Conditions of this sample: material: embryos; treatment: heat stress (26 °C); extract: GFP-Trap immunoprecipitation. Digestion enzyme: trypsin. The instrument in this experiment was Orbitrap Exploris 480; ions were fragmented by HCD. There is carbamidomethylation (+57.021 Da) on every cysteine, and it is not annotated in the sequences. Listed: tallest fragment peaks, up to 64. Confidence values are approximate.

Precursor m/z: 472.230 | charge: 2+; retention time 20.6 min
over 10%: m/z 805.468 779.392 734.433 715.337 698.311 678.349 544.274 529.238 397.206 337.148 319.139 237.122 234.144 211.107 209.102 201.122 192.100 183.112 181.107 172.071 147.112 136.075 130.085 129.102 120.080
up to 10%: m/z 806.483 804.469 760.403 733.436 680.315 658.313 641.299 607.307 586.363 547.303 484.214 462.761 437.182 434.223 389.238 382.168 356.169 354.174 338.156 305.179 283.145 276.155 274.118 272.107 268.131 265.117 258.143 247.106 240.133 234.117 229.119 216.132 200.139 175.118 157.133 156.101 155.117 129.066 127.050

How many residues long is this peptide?
8 amino acid residues.

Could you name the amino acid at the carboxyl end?
That is lysine (K).

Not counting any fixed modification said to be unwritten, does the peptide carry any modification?
Nope.

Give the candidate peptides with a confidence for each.
EVGNFYSK [0.99]

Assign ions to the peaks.
  147.112 y1 +K
  234.144 y2 +S
  397.206 y3 +Y
  544.274 y4 +F
  658.313 y5 +N
  715.337 y6 +G
  229.119 b2 +EV
  129.102 y1-H2O
  130.085 y1-NH3
  216.132 y2-H2O
  698.311 y6-NH3
  211.107 b2-H2O
  268.131 b3-H2O
  382.168 b4-H2O
  529.238 b5-H2O
  201.122 a2
  258.143 a3
  172.071 GN internal
  319.139 GNF internal
  120.080 F immonium
  136.075 Y immonium

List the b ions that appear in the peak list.
b2.

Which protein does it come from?
MUTator (mut-16, O62011), residues 643 to 650.